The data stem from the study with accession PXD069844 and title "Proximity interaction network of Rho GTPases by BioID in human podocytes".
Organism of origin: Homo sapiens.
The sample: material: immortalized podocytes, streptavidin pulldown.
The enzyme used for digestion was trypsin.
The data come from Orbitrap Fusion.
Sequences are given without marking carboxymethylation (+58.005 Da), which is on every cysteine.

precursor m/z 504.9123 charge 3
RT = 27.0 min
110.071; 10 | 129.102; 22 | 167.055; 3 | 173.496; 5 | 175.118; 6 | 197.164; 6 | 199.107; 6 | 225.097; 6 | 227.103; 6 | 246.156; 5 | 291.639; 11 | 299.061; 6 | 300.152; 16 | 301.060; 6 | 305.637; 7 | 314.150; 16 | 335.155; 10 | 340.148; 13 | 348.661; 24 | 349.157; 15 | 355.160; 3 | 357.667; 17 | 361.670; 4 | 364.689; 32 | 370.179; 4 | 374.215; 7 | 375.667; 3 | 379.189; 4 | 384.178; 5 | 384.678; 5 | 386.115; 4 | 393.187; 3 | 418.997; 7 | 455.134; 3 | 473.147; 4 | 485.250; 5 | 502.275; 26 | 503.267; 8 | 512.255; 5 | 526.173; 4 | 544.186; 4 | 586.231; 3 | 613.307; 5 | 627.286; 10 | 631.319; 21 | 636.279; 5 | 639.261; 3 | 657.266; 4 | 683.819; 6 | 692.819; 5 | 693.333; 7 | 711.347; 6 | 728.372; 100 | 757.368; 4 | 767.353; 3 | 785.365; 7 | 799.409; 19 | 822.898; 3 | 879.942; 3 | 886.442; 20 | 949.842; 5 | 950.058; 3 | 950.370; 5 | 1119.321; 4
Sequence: KICSHSAPEQQAR, 0.99
Mods: only the fixed ones | Calculated monoisotopic mass: 1511.7151 Da | Intensity explained: 68% | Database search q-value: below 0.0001 | Protein match: Surfeit locus protein 6 (SURF6, O75683) | Protein positions: 17-29 | Protein's organism: Homo sapiens | Neutral mass: 1511.715 Da
Matched peaks:
imm H: 110.071
y1: 175.118
int. PE-CO: 199.107
int. SH: 225.097
int. PE: 227.103
y2: 246.156
b5-NH3^2: 305.637
b5^2: 314.150
b6-H2O^2: 348.661
b6-NH3^2: 349.157
int. PEQ: 355.160
b6^2: 357.667
y6^2: 364.689
y3: 374.215
b7-H2O^2: 384.178
int. CSH: 386.115
b7^2: 393.187
int. CSHS: 473.147
y4-NH3: 485.250
y4: 502.275
y9^2: 512.255
y5-H2O: 613.307
y5: 631.319
y11^2: 636.279
y12-H2O^2: 683.819
y12^2: 692.819
y6-NH3: 711.347
y6: 728.372
a7: 757.368
b7-H2O: 767.353
b7: 785.365
y7: 799.409
y8: 886.442